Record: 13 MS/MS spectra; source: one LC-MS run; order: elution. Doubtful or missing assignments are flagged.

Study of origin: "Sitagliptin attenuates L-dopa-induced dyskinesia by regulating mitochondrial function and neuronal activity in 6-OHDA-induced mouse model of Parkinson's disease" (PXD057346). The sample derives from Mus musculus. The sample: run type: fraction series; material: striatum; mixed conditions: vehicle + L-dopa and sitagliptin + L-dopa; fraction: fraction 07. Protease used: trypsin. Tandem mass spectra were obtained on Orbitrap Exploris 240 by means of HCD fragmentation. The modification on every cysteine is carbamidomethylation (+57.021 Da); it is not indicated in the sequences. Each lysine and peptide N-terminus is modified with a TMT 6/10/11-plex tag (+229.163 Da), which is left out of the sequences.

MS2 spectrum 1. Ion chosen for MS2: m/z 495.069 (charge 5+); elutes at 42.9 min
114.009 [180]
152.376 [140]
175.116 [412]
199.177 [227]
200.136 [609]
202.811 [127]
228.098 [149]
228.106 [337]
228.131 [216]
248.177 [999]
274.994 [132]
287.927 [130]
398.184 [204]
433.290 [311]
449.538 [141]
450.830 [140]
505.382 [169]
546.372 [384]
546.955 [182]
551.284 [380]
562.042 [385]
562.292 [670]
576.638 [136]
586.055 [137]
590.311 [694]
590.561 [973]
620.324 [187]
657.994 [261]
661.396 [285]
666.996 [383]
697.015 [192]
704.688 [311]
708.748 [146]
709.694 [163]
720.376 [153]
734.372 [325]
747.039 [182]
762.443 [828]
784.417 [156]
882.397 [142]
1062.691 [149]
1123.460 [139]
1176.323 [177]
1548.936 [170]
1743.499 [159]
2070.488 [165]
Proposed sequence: no reliable match

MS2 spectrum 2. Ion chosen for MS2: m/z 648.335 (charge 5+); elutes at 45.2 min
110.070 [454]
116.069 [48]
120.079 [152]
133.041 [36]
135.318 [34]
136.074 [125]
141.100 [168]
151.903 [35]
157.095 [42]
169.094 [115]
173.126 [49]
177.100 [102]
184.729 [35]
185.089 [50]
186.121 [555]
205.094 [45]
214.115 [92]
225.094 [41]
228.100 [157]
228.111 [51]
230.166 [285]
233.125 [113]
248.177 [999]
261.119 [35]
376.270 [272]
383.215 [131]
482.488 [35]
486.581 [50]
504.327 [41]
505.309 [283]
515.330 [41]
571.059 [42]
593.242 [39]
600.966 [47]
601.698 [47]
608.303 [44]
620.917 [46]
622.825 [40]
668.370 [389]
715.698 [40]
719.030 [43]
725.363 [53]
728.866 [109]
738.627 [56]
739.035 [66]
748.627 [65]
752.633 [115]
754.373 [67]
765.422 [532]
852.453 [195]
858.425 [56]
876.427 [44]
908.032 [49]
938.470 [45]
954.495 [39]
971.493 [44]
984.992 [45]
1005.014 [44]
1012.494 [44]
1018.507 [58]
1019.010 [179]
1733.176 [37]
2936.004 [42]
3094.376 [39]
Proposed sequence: no reliable match

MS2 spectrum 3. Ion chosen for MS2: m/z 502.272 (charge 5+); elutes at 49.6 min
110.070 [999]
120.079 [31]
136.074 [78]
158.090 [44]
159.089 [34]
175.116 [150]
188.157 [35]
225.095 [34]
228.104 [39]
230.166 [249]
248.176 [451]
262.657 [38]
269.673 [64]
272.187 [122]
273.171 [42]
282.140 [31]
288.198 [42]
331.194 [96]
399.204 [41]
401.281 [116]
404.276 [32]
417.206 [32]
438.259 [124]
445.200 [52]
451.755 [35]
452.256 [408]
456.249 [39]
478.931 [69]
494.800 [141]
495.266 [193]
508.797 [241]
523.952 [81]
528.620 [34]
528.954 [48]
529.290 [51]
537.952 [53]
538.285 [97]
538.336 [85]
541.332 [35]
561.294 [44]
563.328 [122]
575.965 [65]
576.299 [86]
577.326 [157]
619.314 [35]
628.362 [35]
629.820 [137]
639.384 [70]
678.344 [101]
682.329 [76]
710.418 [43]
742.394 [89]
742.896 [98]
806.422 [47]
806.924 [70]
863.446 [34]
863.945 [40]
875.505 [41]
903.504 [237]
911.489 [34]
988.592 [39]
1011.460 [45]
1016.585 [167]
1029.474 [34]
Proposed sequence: unknown

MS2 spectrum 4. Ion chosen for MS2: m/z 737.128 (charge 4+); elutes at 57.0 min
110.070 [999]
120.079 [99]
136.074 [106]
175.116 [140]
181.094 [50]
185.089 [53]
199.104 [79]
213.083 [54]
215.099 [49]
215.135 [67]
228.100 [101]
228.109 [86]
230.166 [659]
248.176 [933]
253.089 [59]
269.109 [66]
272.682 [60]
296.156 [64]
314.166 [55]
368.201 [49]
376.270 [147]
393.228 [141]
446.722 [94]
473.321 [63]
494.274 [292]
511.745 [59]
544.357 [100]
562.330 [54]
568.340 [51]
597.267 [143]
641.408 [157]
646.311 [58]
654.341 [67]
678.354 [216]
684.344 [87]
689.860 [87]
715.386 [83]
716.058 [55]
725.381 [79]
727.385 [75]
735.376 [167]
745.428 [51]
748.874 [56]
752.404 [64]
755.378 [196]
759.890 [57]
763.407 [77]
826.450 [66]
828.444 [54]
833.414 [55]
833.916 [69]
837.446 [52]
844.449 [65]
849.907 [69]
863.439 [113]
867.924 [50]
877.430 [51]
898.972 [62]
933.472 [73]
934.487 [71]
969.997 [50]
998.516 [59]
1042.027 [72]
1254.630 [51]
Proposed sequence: not identified

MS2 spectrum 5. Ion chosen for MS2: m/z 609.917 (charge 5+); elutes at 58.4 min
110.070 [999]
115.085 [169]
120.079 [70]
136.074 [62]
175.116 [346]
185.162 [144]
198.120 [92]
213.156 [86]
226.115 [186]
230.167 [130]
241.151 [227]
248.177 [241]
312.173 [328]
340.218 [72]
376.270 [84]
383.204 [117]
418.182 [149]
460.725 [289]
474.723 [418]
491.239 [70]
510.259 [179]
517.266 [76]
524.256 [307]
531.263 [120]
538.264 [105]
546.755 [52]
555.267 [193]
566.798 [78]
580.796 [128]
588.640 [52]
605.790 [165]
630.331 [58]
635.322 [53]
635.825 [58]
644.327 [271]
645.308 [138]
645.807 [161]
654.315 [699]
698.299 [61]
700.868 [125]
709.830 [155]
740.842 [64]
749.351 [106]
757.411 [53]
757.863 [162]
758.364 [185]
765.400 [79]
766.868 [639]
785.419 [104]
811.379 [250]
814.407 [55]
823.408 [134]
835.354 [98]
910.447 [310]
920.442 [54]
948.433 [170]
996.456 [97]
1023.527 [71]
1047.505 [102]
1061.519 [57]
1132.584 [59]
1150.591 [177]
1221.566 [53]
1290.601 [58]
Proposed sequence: no peptide assigned

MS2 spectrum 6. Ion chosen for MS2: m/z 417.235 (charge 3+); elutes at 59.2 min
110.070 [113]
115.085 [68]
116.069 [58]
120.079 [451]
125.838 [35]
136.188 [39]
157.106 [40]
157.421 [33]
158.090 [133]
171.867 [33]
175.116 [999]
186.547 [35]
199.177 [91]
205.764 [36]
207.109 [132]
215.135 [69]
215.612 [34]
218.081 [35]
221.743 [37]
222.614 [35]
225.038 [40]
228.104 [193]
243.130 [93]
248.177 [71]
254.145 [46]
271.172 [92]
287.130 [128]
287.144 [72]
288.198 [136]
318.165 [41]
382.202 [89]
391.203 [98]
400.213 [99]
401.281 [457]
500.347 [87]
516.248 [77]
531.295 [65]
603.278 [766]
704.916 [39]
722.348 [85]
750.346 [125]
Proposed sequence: unidentified

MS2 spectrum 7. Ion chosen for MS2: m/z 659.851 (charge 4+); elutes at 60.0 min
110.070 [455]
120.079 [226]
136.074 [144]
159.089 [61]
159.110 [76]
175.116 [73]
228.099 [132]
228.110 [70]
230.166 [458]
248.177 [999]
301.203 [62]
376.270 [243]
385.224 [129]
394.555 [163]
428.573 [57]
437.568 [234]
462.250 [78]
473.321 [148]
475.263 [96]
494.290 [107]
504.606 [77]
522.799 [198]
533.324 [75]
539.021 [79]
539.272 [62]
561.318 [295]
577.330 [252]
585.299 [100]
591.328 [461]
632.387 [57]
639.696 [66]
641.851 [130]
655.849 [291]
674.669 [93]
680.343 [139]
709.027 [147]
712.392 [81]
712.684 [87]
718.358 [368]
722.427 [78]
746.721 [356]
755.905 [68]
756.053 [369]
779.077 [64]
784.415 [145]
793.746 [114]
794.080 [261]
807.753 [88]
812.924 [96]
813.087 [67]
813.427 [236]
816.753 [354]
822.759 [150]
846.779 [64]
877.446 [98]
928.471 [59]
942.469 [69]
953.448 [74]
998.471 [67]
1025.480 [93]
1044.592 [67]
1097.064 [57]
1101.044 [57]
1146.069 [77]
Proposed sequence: unidentified

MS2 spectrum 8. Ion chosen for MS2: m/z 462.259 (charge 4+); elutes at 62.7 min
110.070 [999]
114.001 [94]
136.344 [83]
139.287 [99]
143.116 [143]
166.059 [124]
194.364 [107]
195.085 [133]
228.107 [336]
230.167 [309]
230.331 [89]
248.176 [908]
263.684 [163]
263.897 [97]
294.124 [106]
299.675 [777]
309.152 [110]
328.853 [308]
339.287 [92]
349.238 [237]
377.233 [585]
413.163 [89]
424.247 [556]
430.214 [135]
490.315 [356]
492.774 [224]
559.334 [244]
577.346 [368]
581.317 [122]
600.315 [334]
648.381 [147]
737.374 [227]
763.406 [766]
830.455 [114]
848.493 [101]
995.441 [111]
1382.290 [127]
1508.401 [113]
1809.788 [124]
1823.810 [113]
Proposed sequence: no peptide assigned

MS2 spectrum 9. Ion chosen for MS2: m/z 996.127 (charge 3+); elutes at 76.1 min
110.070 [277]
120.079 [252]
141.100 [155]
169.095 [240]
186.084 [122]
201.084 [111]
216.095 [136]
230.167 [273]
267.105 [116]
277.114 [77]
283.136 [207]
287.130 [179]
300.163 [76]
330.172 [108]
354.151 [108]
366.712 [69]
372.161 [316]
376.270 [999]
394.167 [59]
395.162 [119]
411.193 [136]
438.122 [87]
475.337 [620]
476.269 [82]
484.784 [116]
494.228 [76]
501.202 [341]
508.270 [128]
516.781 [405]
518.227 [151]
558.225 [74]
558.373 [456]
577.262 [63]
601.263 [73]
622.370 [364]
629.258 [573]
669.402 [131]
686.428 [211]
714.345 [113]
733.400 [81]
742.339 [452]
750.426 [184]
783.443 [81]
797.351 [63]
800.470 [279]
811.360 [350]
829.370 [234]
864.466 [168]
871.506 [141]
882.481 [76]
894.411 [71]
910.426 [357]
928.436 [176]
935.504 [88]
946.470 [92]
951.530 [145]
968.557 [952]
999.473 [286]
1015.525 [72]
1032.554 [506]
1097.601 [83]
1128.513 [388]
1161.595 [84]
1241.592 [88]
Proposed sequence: unidentified

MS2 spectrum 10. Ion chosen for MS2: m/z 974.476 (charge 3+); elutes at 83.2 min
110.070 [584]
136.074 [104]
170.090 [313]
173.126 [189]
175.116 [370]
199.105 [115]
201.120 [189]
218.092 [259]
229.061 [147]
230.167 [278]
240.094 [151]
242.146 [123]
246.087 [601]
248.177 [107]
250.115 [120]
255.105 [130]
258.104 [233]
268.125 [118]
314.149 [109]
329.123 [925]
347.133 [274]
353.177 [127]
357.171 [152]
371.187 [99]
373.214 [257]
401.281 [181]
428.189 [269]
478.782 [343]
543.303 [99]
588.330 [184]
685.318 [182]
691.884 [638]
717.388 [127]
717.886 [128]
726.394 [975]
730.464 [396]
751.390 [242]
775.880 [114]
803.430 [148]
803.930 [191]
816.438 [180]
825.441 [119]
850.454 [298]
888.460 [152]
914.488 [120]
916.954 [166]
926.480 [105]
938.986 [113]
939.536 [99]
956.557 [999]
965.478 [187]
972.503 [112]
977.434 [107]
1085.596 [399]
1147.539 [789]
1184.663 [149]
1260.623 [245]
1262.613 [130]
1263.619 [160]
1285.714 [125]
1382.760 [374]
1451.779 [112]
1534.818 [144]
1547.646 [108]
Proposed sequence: no confident match

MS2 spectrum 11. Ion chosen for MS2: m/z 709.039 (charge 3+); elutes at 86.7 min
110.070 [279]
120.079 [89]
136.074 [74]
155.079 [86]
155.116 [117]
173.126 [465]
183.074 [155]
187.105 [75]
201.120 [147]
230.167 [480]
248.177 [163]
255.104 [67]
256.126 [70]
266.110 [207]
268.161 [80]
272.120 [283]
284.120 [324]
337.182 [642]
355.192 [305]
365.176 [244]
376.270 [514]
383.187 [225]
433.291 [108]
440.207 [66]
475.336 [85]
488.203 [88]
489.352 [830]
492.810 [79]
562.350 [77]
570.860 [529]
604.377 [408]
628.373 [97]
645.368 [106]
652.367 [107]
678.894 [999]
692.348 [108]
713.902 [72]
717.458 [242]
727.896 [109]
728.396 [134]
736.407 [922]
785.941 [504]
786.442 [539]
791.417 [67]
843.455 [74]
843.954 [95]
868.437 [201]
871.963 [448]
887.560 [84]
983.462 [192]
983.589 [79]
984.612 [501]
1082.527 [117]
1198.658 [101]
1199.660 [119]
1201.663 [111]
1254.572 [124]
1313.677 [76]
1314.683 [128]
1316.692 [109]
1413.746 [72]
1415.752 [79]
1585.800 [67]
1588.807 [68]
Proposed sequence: no peptide assigned

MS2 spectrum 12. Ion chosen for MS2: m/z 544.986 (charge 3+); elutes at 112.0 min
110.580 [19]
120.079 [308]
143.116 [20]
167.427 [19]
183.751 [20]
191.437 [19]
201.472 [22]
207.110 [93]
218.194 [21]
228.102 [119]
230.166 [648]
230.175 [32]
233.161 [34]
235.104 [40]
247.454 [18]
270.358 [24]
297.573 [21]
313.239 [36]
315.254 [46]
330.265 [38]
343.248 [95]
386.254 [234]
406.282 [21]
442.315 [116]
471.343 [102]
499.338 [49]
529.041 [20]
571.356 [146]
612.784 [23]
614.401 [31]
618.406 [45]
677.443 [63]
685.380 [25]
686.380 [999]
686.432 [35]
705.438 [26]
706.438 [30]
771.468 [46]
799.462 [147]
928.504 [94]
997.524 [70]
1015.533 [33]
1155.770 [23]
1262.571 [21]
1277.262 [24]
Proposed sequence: unidentified

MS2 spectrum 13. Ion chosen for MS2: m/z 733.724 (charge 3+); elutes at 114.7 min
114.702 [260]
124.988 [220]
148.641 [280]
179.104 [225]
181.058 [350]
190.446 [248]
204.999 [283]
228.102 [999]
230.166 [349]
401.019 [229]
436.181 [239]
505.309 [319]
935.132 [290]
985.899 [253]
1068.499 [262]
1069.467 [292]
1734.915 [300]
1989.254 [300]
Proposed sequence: no peptide assigned